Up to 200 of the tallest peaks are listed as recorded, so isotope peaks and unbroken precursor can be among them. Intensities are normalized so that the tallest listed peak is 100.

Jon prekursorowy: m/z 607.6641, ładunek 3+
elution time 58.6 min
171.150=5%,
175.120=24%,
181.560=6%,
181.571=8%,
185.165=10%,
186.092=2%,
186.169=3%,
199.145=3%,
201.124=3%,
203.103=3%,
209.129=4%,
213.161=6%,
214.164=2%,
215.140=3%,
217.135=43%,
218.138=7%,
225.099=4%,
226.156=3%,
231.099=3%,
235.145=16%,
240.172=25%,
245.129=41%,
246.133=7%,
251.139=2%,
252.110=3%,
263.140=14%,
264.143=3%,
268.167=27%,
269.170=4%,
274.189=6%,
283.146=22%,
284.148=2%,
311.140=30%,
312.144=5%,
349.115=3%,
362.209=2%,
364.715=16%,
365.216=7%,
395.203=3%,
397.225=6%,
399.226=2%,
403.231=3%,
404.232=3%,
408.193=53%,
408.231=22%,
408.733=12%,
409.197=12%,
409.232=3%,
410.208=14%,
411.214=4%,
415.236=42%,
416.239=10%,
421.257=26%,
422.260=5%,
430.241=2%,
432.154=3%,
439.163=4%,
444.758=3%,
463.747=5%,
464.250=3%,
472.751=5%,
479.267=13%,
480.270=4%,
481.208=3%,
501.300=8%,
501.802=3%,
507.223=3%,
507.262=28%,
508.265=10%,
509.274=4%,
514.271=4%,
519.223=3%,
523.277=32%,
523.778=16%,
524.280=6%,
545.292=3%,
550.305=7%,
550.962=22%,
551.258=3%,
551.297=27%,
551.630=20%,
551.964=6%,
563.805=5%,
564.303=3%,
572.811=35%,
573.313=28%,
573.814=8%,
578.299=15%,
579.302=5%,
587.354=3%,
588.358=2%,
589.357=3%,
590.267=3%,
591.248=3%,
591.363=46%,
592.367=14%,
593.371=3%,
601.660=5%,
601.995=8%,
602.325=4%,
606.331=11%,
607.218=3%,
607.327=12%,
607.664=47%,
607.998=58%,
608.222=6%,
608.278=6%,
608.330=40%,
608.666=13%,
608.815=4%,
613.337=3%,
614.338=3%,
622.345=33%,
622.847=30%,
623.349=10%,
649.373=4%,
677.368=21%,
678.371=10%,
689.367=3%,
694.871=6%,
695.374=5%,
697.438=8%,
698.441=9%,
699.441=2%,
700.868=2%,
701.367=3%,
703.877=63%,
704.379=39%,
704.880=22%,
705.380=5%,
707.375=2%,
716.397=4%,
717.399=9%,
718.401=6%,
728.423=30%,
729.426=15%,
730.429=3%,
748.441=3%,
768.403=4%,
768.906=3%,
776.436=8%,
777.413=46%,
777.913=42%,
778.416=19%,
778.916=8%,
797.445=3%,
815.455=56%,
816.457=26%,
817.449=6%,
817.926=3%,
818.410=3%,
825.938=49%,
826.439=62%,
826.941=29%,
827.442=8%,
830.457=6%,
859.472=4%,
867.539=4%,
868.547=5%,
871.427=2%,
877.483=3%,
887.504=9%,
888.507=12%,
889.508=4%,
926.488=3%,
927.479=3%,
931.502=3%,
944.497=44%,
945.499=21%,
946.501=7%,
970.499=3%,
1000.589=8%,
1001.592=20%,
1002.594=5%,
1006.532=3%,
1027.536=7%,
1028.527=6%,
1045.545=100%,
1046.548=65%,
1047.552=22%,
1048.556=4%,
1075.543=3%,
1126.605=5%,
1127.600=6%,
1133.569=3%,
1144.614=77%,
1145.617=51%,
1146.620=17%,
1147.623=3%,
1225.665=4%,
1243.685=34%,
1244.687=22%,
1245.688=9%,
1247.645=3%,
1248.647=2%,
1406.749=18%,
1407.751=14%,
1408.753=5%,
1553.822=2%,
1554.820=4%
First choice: K(ac)PFYVVTESHK(ac)FVR 90%
Elemental formula: C87H129N21O22
Calculated monoisotopic mass: 1819.9621 Da
Precursor mass error: +4.6 ppm
Cleavages seen: 13 of 13
Protein: Translation initiation factor eIF2B subunit alpha (GCN3, P14741)
Neutral mass: 1819.970 Da
Assigned peaks: 171.15 (internal VV-CO); 175.12 (y1); 199.15 (internal VV); 201.12 (internal VT); 203.10 (internal TE-CO); 217.14 (internal PF-CO); 218.14 (internal PF-CO 13C); 225.10 (internal SH); 231.10 (internal TE); 235.15 (internal YV-CO); 240.17 (a2); 245.13 (internal PF); 246.13 (internal PF 13C); 251.14 (b2-NH3); 263.14 (internal YV); 264.14 (internal YV 13C); 268.17 (b2); 269.17 (b2 13C); 274.19 (y2); 283.15 (internal FY-CO); 284.15 (internal FY-CO 13C); 311.14 (internal FY); 312.14 (internal FY 13C); 362.21 (internal YVV); 364.72 (y5^2); 365.22 (y5^2 13C); 395.20 (internal SHK(ac)); 397.23 (b3-H2O); 399.23 (y6-H2O^2); 408.19 (internal PFY); 408.23 (y6^2); 408.73 (y6^2 13C); 409.20 (internal PFY 13C); 409.23 (y6^2 13C2); 410.21 (internal FYV); 411.21 (internal FYV 13C); 415.24 (b3); 416.24 (b3 13C); 421.26 (y3); 422.26 (y3 13C); 430.24 (b7-H2O^2); 463.75 (y7-H2O^2); 464.25 (y7-H2O^2 13C); 472.75 (y7^2); 507.26 (internal PFYV); 508.27 (internal PFYV 13C); 509.27 (internal FYVV); 514.27 (y8-H2O^2); 523.28 (y8^2); 523.78 (y8^2 13C); 524.28 (y8^2 13C2); 550.31 (a4); 550.96 (y13^3); 551.30 (y13^3 13C); 551.63 (y13^3 13C2); 551.96 (y13^3 13C3); 563.81 (y9-H2O^2); 564.30 (y9-H2O^2 13C); 572.81 (y9^2); 573.31 (y9^2 13C); 573.81 (y9^2 13C2); 578.30 (b4); 579.30 (b4 13C); 591.36 (y4); 592.37 (y4 13C); 593.37 (y4 13C2); 601.66 (p-H2O^3); 602.00 (p-H2O^3 13C); 602.33 (p-H2O^3 13C2); 606.33 (internal PFYVV); 607.66 (p^3); 608.00 (p^3 13C); 608.33 (p^3 13C2); 608.67 (p^3 13C3); 613.34 (y10-H2O^2); 622.35 (y10^2); 622.85 (y10^2 13C); 623.35 (y10^2 13C2); 649.37 (a5); 677.37 (b5); 678.37 (b5 13C); 694.87 (y11-H2O^2); 695.37 (y11-H2O^2 13C); 700.87 (b11^2); 701.37 (b11^2 13C); 703.88 (y11^2); 704.38 (y11^2 13C); 704.88 (y11^2 13C2); 705.38 (y11^2 13C3); 707.38 (internal PFYVVT); 728.42 (y5); 729.43 (y5 13C); 730.43 (y5 13C2); 748.44 (a6); 768.40 (y12-H2O^2); 768.91 (y12-H2O^2 13C); 776.44 (b6); 777.41 (y12^2); 777.91 (y12^2 13C); 778.42 (y12^2 13C2); 778.92 (y12^2 13C3); 797.45 (y6-H2O); 815.46 (y6); 816.46 (y6 13C); 825.94 (y13^2); 826.44 (y13^2 13C); 826.94 (y13^2 13C2); 827.44 (y13^2 13C3); 859.47 (b7-H2O); 877.48 (b7); 926.49 (y7-H2O); 927.48 (y7-NH3); 944.50 (y7); 945.50 (y7 13C); 946.50 (y7 13C2); 1006.53 (b8); 1027.54 (y8-H2O); 1028.53 (y8-NH3); 1045.55 (y8); 1046.55 (y8 13C); 1047.55 (y8 13C2); 1048.56 (y8 13C3); 1075.54 (b9-H2O); 1126.61 (y9-H2O); 1127.60 (y9-H2O 13C); 1144.61 (y9); 1145.62 (y9 13C); 1146.62 (y9 13C2); 1147.62 (y9 13C3); 1225.67 (y10-H2O); 1243.69 (y10); 1244.69 (y10 13C); 1245.69 (y10 13C2); 1406.75 (y11); 1407.75 (y11 13C); 1408.75 (y11 13C2); 1553.82 (y12); 1554.82 (y12 13C)

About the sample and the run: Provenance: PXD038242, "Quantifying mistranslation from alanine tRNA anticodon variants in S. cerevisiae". The sample analysed here came from Saccharomyces cerevisiae. The sample: material: cells; medium: medium lacking leucine and uracil. Protein cleavage by trypsin. Instrument = Orbitrap Eclipse; fragmentation = HCD.